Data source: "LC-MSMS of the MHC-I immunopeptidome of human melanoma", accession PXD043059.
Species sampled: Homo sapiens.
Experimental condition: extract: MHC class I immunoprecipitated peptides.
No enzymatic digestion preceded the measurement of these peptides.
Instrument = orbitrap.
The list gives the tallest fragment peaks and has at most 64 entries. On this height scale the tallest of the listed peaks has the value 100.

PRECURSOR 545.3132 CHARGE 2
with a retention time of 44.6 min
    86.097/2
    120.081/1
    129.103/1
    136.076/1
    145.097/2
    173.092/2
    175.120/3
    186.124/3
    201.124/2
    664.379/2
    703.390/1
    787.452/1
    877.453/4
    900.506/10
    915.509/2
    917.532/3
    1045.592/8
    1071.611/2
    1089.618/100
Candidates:
1. TAPRTIFQR (high)
Theoretical neutral mass: 1088.6091 Da
Precursor error: +2.5 ppm
Explained intensity: 85%
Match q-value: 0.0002
Protein: Ataxin-10 (ATXN10, Q9UBB4)
Protein positions: 41-49
Species: Homo sapiens
Precursor neutral mass: 1088.612 Da
Peak assignments:
ion	m/z
precursor	1089.618
y7-NH3	900.506
y1	175.120
y7	917.532
a2	145.097
immonium L/I	86.097
b8	915.509
b2	173.092
y5	664.379
immonium F	120.081
b7	787.452